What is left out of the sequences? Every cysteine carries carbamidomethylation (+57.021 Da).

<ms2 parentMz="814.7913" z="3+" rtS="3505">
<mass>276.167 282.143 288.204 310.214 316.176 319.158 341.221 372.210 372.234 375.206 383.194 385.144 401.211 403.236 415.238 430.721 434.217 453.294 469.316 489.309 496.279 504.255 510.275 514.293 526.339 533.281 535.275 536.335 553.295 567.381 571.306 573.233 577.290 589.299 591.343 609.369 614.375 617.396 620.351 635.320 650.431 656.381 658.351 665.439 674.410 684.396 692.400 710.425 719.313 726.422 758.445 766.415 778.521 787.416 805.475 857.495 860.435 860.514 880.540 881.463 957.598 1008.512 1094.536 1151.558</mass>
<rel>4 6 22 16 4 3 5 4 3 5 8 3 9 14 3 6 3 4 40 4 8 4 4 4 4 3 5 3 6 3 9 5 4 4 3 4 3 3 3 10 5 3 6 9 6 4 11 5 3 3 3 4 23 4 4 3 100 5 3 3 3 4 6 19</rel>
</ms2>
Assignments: {"y2+": 288.204, "internal LPV": 310.214, "internal LNL": 341.221, "y3+": 403.236, "y7++": 430.721, "b4+": 469.316, "y8++": 504.255, "internal PTTTI": 514.293, "internal PQTMD": 573.233, "internal PVLPTT": 609.369, "y5+": 635.320, "b6+": 665.439, "b7+": 778.521, "y7+": 860.435, "y9+": 1094.536, "y10+": 1151.558}
Suggested sequence: KLNLPVLPTTTIGSFPQTMDLR [highly likely]
Calculated monoisotopic mass: 2441.3352 Da; Precursor error: +6.9 ppm; Cleavages seen: 10 of 21; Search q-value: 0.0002

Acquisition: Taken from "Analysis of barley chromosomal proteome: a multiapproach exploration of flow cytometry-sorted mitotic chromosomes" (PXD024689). This one is from Hordeum vulgare. Sample conditions: strain: Morex. The digestion used trypsin. Spectra from maXis.